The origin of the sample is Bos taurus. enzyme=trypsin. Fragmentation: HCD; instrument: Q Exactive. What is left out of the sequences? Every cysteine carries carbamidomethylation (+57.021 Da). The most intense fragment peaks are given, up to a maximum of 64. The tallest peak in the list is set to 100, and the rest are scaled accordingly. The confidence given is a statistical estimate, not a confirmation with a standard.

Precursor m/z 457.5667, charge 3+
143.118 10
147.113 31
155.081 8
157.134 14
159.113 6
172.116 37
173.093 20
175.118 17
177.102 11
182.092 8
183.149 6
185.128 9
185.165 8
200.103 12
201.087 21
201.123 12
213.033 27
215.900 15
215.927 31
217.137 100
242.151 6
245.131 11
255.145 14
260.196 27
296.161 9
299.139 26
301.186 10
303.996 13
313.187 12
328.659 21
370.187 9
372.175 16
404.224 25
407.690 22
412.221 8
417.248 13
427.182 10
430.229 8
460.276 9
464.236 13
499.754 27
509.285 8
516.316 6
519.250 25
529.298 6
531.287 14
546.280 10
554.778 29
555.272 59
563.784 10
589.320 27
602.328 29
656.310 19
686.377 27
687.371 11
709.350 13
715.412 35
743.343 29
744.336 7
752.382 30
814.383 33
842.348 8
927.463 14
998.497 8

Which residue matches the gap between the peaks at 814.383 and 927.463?
Gap: 113.080 | Match: leucine or isoleucine (L/I) | Residue mass: 113.084

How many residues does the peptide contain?
Residues: 13.

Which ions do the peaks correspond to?
internal-AL-CO: 157.134
y1+: 175.118
internal-AL: 185.128
internal-QA: 200.103
a2+: 217.137
internal-IQ: 242.151
b2+: 245.131
internal-IQA: 313.187
y6++: 328.659
y7++: 372.175
y4+: 404.224
y8++: 407.690
y9++: 464.236
y10++: 499.754
y5+: 519.250
y11-H2O++: 554.778
y11-NH3++: 555.272
y11++: 563.784
y6+: 656.310
y7+: 743.343
y8+: 814.383
y9+: 927.463
y10+: 998.497

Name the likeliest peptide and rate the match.
MIQALASHDAGTR 99%
Apparently also in the isolation window: AELANIER, charge 2, m/z 458.25; its peaks: b2+ 201.087, y3+ 417.248, y4+ 531.287, y5+ 602.328, y6+ 715.412